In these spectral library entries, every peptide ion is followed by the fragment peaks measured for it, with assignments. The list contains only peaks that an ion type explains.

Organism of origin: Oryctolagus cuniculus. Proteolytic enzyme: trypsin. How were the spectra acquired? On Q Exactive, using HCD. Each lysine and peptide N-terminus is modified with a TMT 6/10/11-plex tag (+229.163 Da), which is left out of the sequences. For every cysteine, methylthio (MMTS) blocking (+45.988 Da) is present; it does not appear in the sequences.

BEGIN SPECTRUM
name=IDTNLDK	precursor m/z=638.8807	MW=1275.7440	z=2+
MZ & I(rel) & annotation \\
230.1700 & 1000 & cleaved tag \\
315.2593 & 146 & a1 \\
343.2554 & 114 & b1 \\
376.2750 & 323 & y1 \\
458.2810 & 271 & b2 \\
491.3037 & 102 & y2 \\
604.3850 & 80 & y3 \\
629.8666 & 53 & p-H2O 2+ \\
673.3759 & 80 & b4 \\
718.4327 & 45 & y4 \\
819.4778 & 82 & y5 \\
901.4811 & 111 & b6 \\
934.5024 & 92 & y6 \\
END SPECTRUM
Estimated confidence: high